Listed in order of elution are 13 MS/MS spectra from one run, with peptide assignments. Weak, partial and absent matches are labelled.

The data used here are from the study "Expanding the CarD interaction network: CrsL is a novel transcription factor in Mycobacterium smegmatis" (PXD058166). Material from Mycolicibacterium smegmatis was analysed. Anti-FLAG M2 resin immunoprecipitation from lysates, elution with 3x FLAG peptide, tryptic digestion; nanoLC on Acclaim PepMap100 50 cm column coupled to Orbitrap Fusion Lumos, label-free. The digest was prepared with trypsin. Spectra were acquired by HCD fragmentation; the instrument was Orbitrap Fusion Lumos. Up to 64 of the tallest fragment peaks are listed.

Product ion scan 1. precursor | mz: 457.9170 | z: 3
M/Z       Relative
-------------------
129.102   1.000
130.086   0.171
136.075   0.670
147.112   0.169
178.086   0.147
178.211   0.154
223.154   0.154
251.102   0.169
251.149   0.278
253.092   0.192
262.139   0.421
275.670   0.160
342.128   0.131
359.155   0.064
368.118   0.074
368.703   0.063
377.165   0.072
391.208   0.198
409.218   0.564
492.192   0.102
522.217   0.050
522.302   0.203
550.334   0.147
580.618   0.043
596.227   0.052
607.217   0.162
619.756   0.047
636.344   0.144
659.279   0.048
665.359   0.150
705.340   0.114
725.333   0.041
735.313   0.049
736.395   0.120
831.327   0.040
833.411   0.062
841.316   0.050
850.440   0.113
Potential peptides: no confident match

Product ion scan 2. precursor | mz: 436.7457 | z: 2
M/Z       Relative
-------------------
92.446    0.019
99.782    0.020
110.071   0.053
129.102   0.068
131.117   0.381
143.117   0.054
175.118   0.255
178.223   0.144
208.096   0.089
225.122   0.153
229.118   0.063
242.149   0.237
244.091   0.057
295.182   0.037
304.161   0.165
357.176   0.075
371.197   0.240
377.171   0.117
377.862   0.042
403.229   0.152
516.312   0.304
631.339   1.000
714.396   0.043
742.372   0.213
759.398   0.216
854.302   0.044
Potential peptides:
#1 LQDLVER - 98%
Theoretical neutral mass: 871.4763 Da | Mass error: +0.6 ppm | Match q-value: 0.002 | Source protein: O-antigen/lipopolysaccharide ABC transporter ATP-binding protein RfbE (rfbE, I7GGD1) | Protein positions: 200-206
Matched peaks:
- 631.339: y5
- 516.312: y4
- 175.118: y1
- 371.197: y6-18^2
- 242.149: b2
- 759.398: y6
- 742.372: y6-17
- 304.161: y2
- 225.122: b2-17
- 403.229: y3
- 357.176: b3
- 229.118: int DL
- 244.091: int QD

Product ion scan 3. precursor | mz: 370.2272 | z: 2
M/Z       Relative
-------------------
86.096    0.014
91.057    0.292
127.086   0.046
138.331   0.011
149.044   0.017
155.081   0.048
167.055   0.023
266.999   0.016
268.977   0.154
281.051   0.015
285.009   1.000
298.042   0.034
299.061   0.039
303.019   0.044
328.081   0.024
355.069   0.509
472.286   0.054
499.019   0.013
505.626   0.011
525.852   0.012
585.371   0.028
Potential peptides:
#1 GPLTVPR - 55%
Matched peaks:
- 472.286: y4
- 155.081: b2
- 127.086: a2
- 585.371: y5
- 86.096: imm. L/I

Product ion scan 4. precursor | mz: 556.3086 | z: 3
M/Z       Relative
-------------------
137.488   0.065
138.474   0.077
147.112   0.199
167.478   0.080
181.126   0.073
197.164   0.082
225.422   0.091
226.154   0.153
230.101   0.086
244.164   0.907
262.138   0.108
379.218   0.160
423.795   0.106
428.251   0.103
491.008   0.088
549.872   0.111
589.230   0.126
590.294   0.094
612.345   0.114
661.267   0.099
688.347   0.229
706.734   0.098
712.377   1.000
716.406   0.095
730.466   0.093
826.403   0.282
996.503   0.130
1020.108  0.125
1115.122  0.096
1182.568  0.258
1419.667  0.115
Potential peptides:
#1 KIADGLPSQIREDPK - 90%
Theoretical neutral mass: 1665.9050 Da | Mass error: -0.6 ppm | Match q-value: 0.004 | Source protein: Branched-chain amino acid ABC transporter (LivG) (MSMEI_3167, I7FDP2) | Protein positions: 256-270
Matched peaks:
- 712.377: b13^2
- 244.164: y2
- 147.112: y1
- 226.154: y2-18
- 428.251: b4

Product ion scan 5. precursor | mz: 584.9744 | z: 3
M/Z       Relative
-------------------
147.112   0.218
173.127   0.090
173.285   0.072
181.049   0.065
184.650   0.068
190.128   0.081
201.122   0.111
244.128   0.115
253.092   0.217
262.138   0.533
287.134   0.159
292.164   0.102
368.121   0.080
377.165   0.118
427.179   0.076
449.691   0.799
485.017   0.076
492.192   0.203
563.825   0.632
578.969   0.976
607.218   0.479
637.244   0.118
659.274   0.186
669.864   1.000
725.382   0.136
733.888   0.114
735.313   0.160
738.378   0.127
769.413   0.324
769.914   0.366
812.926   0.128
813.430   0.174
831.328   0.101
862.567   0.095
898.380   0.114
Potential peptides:
#1 QSAQPDGVGRRPIFPAG - 90%
Theoretical neutral mass: 1751.9067 Da | Mass error: -3.0 ppm | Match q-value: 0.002 | Source protein: Short-chain dehydrogenase/reductase SDR (MSMEI_1041, I7G2Y6) | Protein positions: 288-304
Matched peaks:
- 669.864: y13^2
- 578.969: prec-18^3
- 563.825: y11^2
- 769.914: y15^2 isotope
- 769.413: y15^2
- 813.430: y16^2 isotope
- 287.134: b3
- 725.382: y14-17^2
- 812.926: y16^2
- 244.128: y3
- 733.888: y14^2

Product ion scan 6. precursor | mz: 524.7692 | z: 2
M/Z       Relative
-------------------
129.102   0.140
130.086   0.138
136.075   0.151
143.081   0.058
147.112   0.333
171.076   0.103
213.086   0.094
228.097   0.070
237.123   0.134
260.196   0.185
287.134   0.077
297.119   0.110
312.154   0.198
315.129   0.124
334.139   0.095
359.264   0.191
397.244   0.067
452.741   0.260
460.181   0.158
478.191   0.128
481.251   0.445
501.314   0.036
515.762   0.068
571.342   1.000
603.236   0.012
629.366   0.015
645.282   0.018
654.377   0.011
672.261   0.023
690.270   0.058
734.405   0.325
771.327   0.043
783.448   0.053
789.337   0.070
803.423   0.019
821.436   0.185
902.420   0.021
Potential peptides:
#1 NAEMTELIK - 30%
Matched peaks:
- 147.112: y1
- 734.405: y6
- 260.196: y2
- 129.102: y1-18
- 130.086: y1-17
- 315.129: b3
- 297.119: b3-18
- 287.134: a3
- 789.337: b7
- 515.762: prec-18^2
- 771.327: b7-18
- 902.420: b8

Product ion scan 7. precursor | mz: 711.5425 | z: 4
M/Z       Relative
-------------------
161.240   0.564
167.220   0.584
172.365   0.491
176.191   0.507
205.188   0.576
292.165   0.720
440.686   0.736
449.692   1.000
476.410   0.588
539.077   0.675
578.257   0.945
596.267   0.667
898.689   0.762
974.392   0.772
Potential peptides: unassigned

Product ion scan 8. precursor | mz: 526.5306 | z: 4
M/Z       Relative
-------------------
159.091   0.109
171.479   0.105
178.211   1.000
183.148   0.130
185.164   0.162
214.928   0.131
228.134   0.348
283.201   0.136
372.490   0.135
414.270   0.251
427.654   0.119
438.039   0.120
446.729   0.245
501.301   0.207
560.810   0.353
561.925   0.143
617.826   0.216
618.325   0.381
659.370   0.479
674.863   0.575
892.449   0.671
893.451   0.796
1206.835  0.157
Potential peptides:
#1 RIESAC[Carbamidomethyl]KVWSAGVSASPLGK - 60%
Matched peaks:
- 659.370: y7
- 414.270: y4
- 501.301: y5
- 159.091: imm. W

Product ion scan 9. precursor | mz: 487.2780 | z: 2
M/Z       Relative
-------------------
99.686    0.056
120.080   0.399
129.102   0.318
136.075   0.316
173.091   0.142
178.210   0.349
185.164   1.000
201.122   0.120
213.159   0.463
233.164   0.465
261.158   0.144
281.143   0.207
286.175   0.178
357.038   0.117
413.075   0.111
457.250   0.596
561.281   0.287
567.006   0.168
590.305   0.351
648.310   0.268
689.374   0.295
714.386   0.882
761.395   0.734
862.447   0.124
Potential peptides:
#1 LVLSPTGMR - 75%
Matched peaks:
- 185.164: a2
- 761.395: y7
- 213.159: b2
- 561.281: y5
- 648.310: y6
- 281.143: y5^2

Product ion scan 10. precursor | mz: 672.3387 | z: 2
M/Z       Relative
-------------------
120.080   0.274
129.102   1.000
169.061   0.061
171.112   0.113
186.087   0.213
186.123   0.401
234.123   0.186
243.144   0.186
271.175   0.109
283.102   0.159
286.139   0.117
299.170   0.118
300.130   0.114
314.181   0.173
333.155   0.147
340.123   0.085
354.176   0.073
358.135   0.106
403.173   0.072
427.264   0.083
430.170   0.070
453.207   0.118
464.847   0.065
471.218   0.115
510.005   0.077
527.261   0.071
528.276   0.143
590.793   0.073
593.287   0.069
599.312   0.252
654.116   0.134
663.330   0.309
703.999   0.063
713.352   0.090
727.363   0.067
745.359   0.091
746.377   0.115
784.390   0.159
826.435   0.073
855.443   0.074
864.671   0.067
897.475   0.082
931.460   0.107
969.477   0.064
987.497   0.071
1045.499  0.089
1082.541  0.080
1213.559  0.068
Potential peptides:
#1 ERAELNAEQQR - 40%
Matched peaks:
- 663.330: prec-18^2
- 599.312: b5
- 784.390: b7
- 745.359: y6
- 713.352: b6
- 987.497: y8
- 969.477: y8-18

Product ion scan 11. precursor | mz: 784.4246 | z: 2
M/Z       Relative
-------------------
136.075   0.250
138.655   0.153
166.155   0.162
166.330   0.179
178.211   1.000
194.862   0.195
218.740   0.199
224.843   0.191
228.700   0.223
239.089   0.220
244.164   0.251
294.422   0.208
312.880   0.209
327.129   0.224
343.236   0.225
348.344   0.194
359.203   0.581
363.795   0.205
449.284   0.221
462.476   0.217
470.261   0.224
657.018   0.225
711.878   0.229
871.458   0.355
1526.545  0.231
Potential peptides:
#1 GAVLEQVVNDALPSR - 60%
Matched peaks:
- 359.203: y3
- 871.458: y8
- 711.878: y13-17^2
- 470.261: b5

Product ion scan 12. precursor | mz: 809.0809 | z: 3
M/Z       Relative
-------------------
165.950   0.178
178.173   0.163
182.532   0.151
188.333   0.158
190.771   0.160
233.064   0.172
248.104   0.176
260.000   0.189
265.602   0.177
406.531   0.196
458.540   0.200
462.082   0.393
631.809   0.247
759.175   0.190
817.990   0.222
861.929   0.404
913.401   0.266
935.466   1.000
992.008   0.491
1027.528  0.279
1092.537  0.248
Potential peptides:
#1 ELEALFPDRPEPADETVLEVR - 60%
Matched peaks:
- 935.466: y16^2
- 992.008: y17^2
- 861.929: y15^2
- 1027.528: y18^2

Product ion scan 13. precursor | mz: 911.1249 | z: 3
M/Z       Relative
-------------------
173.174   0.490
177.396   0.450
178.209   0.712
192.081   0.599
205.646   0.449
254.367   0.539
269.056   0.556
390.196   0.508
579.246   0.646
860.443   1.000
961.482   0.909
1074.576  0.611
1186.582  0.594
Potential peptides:
#1 QMVSQPGVVDPAGYDLITGVQSVEGGK - 60%
Matched peaks:
- 860.443: y9
- 961.482: y10
- 1074.576: y11
- 390.196: y4